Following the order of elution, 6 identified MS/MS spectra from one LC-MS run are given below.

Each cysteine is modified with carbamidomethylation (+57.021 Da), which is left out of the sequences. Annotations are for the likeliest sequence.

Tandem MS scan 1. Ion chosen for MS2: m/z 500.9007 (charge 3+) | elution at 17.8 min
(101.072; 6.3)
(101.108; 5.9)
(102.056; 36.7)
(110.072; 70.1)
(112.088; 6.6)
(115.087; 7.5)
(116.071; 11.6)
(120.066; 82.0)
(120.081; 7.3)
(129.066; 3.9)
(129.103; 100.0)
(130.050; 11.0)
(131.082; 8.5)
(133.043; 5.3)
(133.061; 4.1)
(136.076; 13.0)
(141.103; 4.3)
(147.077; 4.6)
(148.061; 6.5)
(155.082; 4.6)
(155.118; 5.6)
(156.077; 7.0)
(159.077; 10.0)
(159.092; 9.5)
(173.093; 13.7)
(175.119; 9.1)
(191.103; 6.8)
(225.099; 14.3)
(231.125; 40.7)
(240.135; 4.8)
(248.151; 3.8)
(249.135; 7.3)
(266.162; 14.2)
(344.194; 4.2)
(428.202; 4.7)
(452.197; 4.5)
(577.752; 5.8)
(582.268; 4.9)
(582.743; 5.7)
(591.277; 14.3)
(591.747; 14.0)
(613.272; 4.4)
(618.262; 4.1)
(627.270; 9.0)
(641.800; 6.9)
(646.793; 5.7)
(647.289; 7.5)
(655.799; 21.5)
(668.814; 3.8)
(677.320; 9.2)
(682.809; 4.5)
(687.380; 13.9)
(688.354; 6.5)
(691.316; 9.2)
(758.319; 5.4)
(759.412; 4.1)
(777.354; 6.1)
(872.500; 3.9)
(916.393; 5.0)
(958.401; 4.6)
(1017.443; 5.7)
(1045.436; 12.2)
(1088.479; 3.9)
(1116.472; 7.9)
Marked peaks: y(1) +T (120.066) | y(2) +A (191.103) | y(5) +RDE (591.277) | y(6) +W (777.354) | b(2) +KH (266.162) | b(11)++ (655.799) | b(12)++ +A (691.316) | y(1)-H2O (102.056) | y(2)-H2O (173.093) | b(2)-H2O (248.151) | b(2)-NH3 (249.135) | b(10)-H2O++ (582.268) | b(11)-H2O++ (646.793) | b(11)-NH3++ (647.289) | b(12)-NH3++ (682.809) | a(1) (101.108) | int. SA-CO (131.082) | int. SA (159.077) | int. HS (225.099) | immonium H (110.072) | immonium R-NH3 (112.088) | immonium W (159.092)
Call: KHSAEGNWRDEAT, 0.90
Modifications: none; Formula: C62H93N21O23; Bond coverage: 5 of 12

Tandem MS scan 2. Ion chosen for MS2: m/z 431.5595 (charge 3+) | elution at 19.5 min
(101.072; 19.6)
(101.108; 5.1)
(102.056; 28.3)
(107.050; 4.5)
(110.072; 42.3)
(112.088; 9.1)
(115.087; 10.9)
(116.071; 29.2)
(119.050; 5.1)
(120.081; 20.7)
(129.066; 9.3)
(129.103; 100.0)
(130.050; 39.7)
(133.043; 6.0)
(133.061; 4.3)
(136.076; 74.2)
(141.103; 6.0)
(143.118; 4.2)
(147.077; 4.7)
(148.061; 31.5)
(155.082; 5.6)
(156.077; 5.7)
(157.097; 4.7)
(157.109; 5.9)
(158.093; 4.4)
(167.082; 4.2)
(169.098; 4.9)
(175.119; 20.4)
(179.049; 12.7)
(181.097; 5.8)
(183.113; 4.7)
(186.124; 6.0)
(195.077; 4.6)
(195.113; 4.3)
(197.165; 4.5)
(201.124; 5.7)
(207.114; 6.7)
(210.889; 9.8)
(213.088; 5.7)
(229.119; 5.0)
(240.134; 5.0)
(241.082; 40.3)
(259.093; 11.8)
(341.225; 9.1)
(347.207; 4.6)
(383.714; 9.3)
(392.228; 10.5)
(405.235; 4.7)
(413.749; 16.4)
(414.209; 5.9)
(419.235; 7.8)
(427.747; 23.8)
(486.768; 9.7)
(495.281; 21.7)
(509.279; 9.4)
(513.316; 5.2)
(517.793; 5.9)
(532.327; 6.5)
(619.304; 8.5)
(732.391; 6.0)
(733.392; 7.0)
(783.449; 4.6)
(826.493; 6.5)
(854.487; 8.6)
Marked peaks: y(1) +E (148.061) | b(6) (783.449) | b(6)++ (392.228) | b(7) +A (854.487) | b(7)++ (427.747) | b(8)++ +Y (509.279) | y(1)-H2O (130.050) | y(2)-NH3 (259.093) | b(2)-NH3 (240.134) | b(6)-NH3++ (383.714) | b(7)-NH3++ (419.235) | a(1) (101.108) | a(7) (826.493) | int. QER (414.209) | immonium Q (101.072) | immonium E (102.056) | immonium R-NH3 (112.088) | immonium Y (136.076)
Call: KQERLQAYQE, 0.90
Modifications: none; Formula: C55H89N17O19; Bond coverage: 4 of 9

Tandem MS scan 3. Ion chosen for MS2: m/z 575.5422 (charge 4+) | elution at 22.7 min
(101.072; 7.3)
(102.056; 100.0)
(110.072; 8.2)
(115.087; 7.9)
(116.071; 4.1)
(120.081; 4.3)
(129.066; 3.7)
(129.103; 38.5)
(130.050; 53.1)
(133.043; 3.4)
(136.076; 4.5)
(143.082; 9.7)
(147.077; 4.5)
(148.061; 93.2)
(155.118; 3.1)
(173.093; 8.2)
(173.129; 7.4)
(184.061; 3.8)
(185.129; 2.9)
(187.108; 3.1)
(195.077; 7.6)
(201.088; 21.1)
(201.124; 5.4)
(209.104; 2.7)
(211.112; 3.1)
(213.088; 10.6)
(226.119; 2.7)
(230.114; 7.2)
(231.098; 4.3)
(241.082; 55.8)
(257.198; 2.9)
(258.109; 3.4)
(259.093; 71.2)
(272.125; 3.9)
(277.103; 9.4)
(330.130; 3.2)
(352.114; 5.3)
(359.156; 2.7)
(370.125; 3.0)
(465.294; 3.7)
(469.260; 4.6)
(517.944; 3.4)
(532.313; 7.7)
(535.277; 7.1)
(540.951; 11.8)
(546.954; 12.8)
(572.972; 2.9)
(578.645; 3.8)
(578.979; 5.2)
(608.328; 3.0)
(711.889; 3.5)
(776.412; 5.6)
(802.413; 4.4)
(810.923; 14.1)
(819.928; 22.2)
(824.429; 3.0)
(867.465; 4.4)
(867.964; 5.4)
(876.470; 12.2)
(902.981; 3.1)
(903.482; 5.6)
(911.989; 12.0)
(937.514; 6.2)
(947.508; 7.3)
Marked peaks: y(1) +E (148.061) | y(2) +E (277.103) | b(2) +KK (257.198) | b(2)++ (129.103) | b(4) +AH (465.294) | b(7) +EET (824.429) | b(8) +I (937.514) | b(8)++ (469.260) | b(12)++ (711.889) | b(13)++ +E (776.412) | b(13)+++ (517.944) | b(14)++ +S (819.928) | b(14)+++ (546.954) | b(15)++ +L (876.470) | b(16)++ +A (911.989) | b(16)+++ (608.328) | b(17)++ +A (947.508) | y(1)-H2O (130.050) | y(2)-H2O (259.093) | b(14)-H2O++ (810.923) | b(15)-H2O++ (867.465) | b(15)-NH3++ (867.964) | b(16)-H2O++ (902.981) | b(16)-NH3++ (903.482) | int. AA-CO (115.087) | int. AA (143.082) | int. AE-CO (173.093) | int. SL-CO (173.129) | int. LA (185.129) | int. AE (201.088) | int. SL (201.124) | int. AH (209.104) | int. ET-H2O (213.088) | int. QT (230.114) | int. ET (231.098) | int. QE (258.109) | int. AAE (272.125) | int. AEE (330.130) | int. TQE (359.156) | immonium Q (101.072) | immonium E (102.056) | immonium H (110.072)
Call: KKAHEETIKQTQESLAAEEE, 0.99
Modifications: none; Formula: C96H159N27O38; Bond coverage: 12 of 19

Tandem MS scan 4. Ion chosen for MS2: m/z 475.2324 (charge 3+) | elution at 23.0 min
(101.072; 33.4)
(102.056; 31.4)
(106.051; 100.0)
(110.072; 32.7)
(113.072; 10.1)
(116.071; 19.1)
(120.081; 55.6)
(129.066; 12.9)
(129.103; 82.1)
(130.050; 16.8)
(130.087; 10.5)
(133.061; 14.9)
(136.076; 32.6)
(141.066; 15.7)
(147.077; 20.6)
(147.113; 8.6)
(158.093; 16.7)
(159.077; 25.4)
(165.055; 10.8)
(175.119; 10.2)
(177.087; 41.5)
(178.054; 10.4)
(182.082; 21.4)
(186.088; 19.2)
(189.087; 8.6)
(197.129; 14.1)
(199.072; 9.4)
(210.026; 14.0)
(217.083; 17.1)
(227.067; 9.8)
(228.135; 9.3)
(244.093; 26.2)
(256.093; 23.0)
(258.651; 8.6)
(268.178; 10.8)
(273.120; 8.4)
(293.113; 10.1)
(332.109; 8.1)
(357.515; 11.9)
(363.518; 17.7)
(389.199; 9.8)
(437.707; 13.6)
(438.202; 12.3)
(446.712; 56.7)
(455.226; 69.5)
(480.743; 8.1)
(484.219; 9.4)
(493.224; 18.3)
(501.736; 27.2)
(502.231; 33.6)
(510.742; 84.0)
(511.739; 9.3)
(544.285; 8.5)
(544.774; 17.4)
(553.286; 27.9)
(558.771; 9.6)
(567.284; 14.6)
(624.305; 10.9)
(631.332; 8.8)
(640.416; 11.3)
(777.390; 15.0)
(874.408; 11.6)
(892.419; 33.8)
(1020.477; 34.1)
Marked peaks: y(1) +S (106.051) | y(2) +A (177.087) | b(6) (777.390) | b(6)++ (389.199) | b(7) +D (892.419) | b(7)++ (446.712) | b(8) +Q (1020.477) | b(8)++ (510.742) | b(9)++ +I (567.284) | b(10)++ +N (624.305) | y(2)-H2O (159.077) | y(3)-H2O (273.120) | b(2)-NH3 (268.178) | b(4)-NH3 (544.285) | b(7)-H2O (874.408) | b(7)-H2O++ (437.707) | b(7)-NH3++ (438.202) | b(8)-H2O++ (501.736) | b(8)-NH3++ (502.231) | b(9)-NH3++ (558.771) | int. NA-CO (158.093) | int. NA (186.088) | int. SE-CO (189.087) | int. SE-H2O (199.072) | int. SE (217.083) | int. IN (228.135) | int. DQ (244.093) | int. SED (332.109) | immonium Q (101.072) | immonium E (102.056) | immonium F (120.081)
Call: KREFSEDQINAS, 0.99
Modifications: none; Formula: C59H94N18O23; Bond coverage: 6 of 11

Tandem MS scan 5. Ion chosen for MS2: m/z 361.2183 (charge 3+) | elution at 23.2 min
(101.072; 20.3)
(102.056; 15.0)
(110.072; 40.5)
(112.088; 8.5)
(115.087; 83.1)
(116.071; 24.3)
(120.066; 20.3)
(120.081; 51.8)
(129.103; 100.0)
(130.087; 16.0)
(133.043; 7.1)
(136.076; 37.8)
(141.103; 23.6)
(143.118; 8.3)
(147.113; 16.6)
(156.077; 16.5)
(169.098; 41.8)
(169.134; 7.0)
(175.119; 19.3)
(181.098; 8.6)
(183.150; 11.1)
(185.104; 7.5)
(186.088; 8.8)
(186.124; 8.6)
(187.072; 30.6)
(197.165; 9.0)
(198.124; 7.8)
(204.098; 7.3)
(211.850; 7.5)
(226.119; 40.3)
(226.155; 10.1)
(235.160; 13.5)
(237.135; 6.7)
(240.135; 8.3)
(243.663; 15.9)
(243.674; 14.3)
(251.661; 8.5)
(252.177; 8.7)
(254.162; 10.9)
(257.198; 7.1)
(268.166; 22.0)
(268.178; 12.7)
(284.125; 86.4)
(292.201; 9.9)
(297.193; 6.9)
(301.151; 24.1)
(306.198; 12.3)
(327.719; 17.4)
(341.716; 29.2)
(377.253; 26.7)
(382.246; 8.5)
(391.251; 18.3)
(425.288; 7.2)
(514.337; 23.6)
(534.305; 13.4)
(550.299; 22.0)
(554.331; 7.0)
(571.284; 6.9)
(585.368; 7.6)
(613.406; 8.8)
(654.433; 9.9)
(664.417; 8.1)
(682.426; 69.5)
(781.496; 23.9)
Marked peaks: y(2) +QG (204.098) | y(3) +P (301.151) | b(2) +KK (257.198) | b(2)++ (129.103) | b(5) +GSL (514.337) | b(6)++ +P (306.198) | b(7) +A (682.426) | b(7)++ (341.716) | b(8) +V (781.496) | b(8)++ (391.251) | y(2)-H2O (186.088) | y(2)-NH3 (187.072) | y(3)-NH3 (284.125) | b(3)-NH3 (297.193) | b(7)-H2O (664.417) | b(8)-H2O++ (382.246) | a(7) (654.433) | int. PAV (268.166) | immonium Q (101.072)
Call: KKGSLPAVPQG, 0.99
Modifications: none; Formula: C48H84N14O14; Bond coverage: 6 of 10

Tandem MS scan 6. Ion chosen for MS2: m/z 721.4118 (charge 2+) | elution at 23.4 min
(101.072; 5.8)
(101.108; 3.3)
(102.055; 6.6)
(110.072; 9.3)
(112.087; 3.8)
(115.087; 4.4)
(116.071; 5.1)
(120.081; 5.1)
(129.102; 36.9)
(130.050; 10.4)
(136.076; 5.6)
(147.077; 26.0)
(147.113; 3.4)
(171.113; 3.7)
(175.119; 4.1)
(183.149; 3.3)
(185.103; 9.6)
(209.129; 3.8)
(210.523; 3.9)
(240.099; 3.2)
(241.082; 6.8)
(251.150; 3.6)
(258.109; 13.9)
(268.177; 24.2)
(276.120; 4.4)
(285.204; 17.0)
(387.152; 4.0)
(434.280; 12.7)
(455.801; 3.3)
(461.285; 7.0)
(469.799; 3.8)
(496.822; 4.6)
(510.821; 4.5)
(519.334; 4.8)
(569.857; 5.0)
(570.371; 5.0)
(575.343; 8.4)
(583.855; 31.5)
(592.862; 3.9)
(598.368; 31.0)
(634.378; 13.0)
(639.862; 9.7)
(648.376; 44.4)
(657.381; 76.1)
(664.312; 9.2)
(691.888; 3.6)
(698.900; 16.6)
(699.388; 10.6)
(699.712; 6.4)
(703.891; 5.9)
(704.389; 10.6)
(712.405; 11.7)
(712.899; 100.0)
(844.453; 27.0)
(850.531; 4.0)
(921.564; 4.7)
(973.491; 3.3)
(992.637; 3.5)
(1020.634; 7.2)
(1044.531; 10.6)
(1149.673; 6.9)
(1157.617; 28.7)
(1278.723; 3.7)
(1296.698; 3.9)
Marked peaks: y(1) +Q (147.077) | y(2) +E (276.120) | y(7) (844.453) | y(8) +E (973.491) | y(9) +A (1044.531) | y(10) +L (1157.617) | b(2) +KR (285.204) | b(5) +LAE (598.368) | b(7)++ +LR (434.280) | b(8)++ +A (469.799) | b(9)++ +V (519.334) | b(10)++ +E (583.855) | b(11)++ +E (648.376) | y(1)-NH3 (130.050) | y(2)-H2O (258.109) | y(3)-H2O (387.152) | y(11)-NH3 (1296.698) | b(2)-NH3 (268.177) | b(7)-NH3 (850.531) | b(8)-NH3 (921.564) | b(8)-NH3++ (461.285) | b(9)-NH3 (1020.634) | b(9)-NH3++ (510.821) | b(10)-NH3 (1149.673) | b(10)-NH3++ (575.343) | b(11)-NH3 (1278.723) | b(11)-NH3++ (639.862) | a(1) (101.108) | a(5) (570.371) | parent-H2O++ (712.405) | parent-NH3++ (712.899) | int. AV (171.113) | immonium Q (101.072) | immonium E (102.055) | immonium R-NH3 (112.087)
Call: KRLAELRAVEEQ, 0.99
Modifications: none; Formula: C61H108N20O20; Bond coverage: 9 of 11

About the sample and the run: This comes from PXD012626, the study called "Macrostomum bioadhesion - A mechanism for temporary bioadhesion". The biological source of the sample is Macrostomum lignano. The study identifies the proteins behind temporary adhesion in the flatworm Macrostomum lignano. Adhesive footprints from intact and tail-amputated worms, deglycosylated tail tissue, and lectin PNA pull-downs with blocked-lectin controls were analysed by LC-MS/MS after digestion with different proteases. Proteins were digested with Lys-N. Instrument: Q Exactive, HCD.